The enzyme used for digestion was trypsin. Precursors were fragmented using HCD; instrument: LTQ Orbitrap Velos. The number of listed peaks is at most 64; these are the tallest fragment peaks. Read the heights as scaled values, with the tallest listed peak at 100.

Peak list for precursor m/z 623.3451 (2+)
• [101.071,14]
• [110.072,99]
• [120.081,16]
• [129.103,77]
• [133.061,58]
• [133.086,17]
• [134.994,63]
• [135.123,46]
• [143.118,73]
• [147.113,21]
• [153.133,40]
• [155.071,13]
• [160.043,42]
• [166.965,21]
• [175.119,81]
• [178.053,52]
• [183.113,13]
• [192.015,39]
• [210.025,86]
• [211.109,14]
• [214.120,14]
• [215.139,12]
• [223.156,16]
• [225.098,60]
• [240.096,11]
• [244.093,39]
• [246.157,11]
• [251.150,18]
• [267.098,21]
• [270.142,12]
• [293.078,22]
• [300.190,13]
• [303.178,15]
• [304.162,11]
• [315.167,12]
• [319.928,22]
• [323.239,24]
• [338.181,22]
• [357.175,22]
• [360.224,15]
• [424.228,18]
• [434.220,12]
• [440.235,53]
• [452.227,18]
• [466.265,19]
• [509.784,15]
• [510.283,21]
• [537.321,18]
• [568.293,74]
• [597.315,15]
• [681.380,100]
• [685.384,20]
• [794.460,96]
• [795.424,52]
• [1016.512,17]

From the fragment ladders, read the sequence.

The precursor ion (m/z 623.3451, charge 2+) has a neutral mass of 1244.676 Da.

y series, C-terminal end first, starting from the mass of water plus a proton (19.018):
y1 175.119: +156.101 = R
y2 303.178: +128.059 = Q
y3 440.235: +137.057 = H
y4 568.293: +128.058 = Q
y5 681.380: +113.087 = L/I
y6 794.460: +113.080 = L/I
Subtract the last y ion from the whole peptide (MH+): 451.22 = a stretch that the mass alone does not identify

b series from the N-terminal end, starting value H+ (1.007):
b? 315.167: +314.160 = perhaps K + W (order unknown)
b? 452.227: +137.060 = H

From these steps alone: <314.160>HLLQHQR. Read L as L or I.

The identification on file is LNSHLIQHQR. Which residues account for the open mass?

314.160 = LNS (calculated 314.159)
The whole peptide comes to 1244.674 Da, against 1244.676 measured.

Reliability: 0.99
Fragment assignments: 175.12: y1, 303.18: y2, 440.24: y3, 568.29: y4, 681.38: y5, 794.46: y6, 466.27: y7++, 509.78: y8++, 315.17: b3, 452.23: b4, 211.11: b2-NH3, 434.22: b4-H2O, 424.23: a4, 338.18: internal SHL, 101.07: immonium Q, 110.07: immonium H